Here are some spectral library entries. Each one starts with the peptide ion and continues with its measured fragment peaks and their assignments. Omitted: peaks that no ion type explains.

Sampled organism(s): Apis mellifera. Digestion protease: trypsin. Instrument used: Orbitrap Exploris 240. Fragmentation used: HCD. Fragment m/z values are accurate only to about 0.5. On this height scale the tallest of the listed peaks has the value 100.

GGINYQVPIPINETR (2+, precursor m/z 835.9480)
[136.22, 34] immonium Y
[175.24, 18] y1
[200.21, 11] a3
[228.21, 44] b3
[276.26, 19] y2
[325.28, 15] b4-NH3
[342.17, 18] b4
[488.21, 16] b5-NH3
[505.22, 18] b5
[712.44, 22] y6-NH3
[729.48, 26] y6
[939.63, 100] y8
[1038.74, 20] y9
[1039.67, 37] b10
Reliability: 0.99

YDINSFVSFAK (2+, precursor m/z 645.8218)
[120.16, 63] immonium F
[129.20, 37] y1-H2O
[147.20, 31] y1
[201.18, 36] y2-NH3
[218.19, 31] y2
[251.16, 69] a2
[261.21, 12] b2-H2O
[279.13, 100] b2
[365.29, 29] y3
[452.32, 80] y4
[453.30, 24] y4 13C
[551.34, 29] y5
[698.42, 19] y6
[785.48, 42] y7
[899.54, 42] y8
[900.51, 27] y8 13C
[1012.59, 21] y9
Reliability: 0.99

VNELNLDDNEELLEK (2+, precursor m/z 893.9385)
[147.17, 19] y1
[197.22, 52] b2-NH3
[214.20, 100] b2
[258.20, 29] y2-H2O
[276.14, 22] y2
[325.18, 9] b3-H2O
[326.16, 26] b3-NH3
[343.20, 50] b3
[389.31, 30] y3
[456.22, 11] b4
[502.32, 43] y4
[570.33, 11] b5
[631.42, 15] y5
[989.40, 10] y8
Reliability: 0.99

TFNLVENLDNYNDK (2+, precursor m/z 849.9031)
[136.20, 44] immonium Y
[147.16, 30] y1
[221.17, 100] a2
[244.15, 25] y2-H2O
[249.15, 58] b2
[262.16, 40] y2
[359.22, 16] y3-NH3
[363.23, 66] b3
[376.20, 26] y3
[448.32, 19] a4
[476.35, 21] b4
[539.29, 23] y4
[653.38, 40] y5
[768.39, 21] y6
[881.48, 16] y7
[1124.55, 20] y9
[1223.61, 24] y10
Reliability: 0.99

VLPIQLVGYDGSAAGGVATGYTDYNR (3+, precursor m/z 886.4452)
[175.18, 28] y1
[185.27, 46] a2
[213.16, 28] b2
[272.22, 17] y2-NH3
[289.30, 13] y2
[310.24, 18] b3
[435.24, 18] y3-NH3
[452.34, 100] y3
[453.22, 25] y3 13C
[551.42, 50] b5
[567.37, 19] y4
[664.48, 19] b6
[668.40, 27] y5
[669.21, 14] y5 13C
[763.59, 18] b7
[831.47, 32] y6
[989.49, 55] y8
[1043.50, 14] y9-NH3
[1060.51, 56] y9
[1273.65, 32] y12
[1274.68, 17] y12 13C
Reliability: 0.99